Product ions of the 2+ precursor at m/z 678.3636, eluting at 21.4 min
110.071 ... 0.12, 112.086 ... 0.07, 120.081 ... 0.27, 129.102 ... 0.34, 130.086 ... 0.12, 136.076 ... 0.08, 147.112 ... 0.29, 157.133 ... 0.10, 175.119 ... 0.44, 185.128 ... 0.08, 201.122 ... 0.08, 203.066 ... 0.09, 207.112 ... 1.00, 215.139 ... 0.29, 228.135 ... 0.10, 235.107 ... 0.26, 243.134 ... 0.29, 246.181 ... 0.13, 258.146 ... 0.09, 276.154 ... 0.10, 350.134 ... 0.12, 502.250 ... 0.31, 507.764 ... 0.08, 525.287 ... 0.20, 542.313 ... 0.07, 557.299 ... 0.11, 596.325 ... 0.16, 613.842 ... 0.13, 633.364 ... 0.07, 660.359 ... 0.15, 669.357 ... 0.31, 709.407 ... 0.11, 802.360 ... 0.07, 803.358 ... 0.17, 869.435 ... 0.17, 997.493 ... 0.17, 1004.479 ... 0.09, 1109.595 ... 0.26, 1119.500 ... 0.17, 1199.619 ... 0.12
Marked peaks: y1 +R (175.119), y4 +PNR (542.313), y8²⁺ (507.764), y9²⁺ +V (557.299), y10²⁺ +L (613.842), b2 +EL (243.134), y4-NH3 (525.287), y5-NH3 (596.325), y6-NH3 (709.407), y7-NH3 (869.435), y8-NH3 (997.493), a2 (215.139), precursor-H2O²⁺ (669.357), imm R-NH3 (112.086)
Possible identities:
  ELVQC(+57.02)LAPNRR (confidence 99%)
Modified residues: carbamidomethylation on C5
Chemical formula: C56H98N20O17S
Monoisotopic mass: 1354.7140 Da
Error: -1.0 ppm
Explained intensity: 35%
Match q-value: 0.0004

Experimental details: Sample conditions: organism: human gut metagenome; material: feces (ex vivo cultured gut microbiota). Protein cleavage by trypsin. Instrument used: Orbitrap Exploris 480. Fragmentation used: HCD.